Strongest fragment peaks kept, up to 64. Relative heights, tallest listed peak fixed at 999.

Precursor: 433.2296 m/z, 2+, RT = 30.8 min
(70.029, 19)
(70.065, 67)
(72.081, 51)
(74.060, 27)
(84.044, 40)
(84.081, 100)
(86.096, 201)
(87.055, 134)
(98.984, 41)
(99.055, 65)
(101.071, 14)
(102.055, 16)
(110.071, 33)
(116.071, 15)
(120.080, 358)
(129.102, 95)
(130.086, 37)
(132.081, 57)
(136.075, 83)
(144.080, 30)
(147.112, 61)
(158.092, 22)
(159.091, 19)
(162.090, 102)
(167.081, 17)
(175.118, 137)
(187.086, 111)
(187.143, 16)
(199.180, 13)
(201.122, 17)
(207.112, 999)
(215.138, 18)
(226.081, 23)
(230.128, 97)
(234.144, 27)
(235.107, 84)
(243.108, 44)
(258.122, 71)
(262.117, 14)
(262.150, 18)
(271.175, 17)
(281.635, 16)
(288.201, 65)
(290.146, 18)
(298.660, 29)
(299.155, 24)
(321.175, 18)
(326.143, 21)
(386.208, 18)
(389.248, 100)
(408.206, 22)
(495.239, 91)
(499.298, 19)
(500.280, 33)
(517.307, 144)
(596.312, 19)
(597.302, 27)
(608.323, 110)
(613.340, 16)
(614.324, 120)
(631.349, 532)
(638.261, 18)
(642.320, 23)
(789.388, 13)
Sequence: SFNQTLR, confident, 99%
PTMs: none
Chemical formula: C37H60N12O12
Calculated mass: 864.4454 Da
Error: -0.8 ppm
Matched intensity: 64%
Cleavages seen: 5 of 6
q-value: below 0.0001
Protein: FAF2 (MEDL_60695, A0A8S3UX99)
Protein positions: 285-291
Measured neutral mass: 864.445 Da
Order not fixed by the main ion series: S1-F2
Ion assignments:
74.060	imm. T
84.044	imm. Q-NH3
86.096	imm. L/I
87.055	imm. N
101.071	imm. Q
120.080	imm. F
158.092	y1-NH3
175.118	y1
187.143	int TL-CO
207.112	a2
215.138	int TL
235.107	b2
243.108	int NQ
262.117	int FN
271.175	y2-NH3
288.201	y2
389.248	y3
499.298	y4-H2O
500.280	y4-NH3
517.307	y4
613.340	y5-H2O
614.324	y5-NH3
631.349	y5

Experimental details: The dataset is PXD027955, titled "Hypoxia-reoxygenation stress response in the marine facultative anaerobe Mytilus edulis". The sample derives from Mytilus edulis. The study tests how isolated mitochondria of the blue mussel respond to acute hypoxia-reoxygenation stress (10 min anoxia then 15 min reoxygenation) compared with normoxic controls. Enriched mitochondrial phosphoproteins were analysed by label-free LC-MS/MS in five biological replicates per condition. Conditions of this sample: material: digestive gland mitochondria; extract: phosphoprotein enrichment; treatment: normoxic control. The proteins had been digested by trypsin. The instrument used was Q Exactive.